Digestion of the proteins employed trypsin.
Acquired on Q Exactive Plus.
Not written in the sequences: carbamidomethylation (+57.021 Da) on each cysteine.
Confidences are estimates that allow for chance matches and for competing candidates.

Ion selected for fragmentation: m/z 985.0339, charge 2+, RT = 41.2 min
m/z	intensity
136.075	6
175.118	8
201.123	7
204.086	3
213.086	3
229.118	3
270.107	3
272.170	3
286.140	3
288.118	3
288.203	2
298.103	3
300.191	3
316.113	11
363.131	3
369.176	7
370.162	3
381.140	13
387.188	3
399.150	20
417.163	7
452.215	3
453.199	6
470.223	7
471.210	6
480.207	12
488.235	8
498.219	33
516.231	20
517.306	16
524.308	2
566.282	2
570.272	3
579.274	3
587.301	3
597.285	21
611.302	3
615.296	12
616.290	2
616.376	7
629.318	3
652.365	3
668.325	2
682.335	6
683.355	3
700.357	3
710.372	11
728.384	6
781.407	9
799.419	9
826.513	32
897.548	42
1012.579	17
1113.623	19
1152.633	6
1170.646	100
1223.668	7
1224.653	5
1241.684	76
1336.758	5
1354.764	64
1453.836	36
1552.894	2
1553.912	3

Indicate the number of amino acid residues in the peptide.
Residues: 19.

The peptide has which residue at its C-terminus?
Arginine, written R.

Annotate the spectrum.
175.118 [y1] | 201.123 [internal TV] | 288.118 [a3] | 288.203 [y2] | 298.103 [b3-H2O] | 300.191 [internal TVV] | 316.113 [b3] | 387.188 [internal GETV] | 399.150 [b4-H2O] | 417.163 [b4] | 488.235 [a5] | 498.219 [b5-H2O] | 516.231 [b5] | 517.306 [y4] | 587.301 [a6] | 597.285 [b6-H2O] | 615.296 [b6] | 616.376 [y5] | 710.372 [b7-H2O] | 728.384 [b7] | 781.407 [b8-H2O] | 799.419 [b8] | 826.513 [y7] | 897.548 [y8] | 1012.579 [y9] | 1113.623 [y10] | 1152.633 [y11-H2O] | 1170.646 [y11] | 1223.668 [y12-H2O] | 1224.653 [y12-NH3] | 1241.684 [y12] | 1336.758 [y13-H2O] | 1354.764 [y13] | 1453.836 [y14] | 1552.894 [y15]

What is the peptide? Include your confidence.
EGETVVLAGTDAPIVTQIR
How sure: 99%

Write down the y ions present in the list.
y1, y2, y4, y5, y7, y8, y9, y10, y11, y12, y13, y14 and y15.

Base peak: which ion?
Peak at m/z 1170.646, assigned y11: the last 11 residues (GTDAPIVTQIR), charge 1+.

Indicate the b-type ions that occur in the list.
b3, b4, b5, b6, b7 and b8.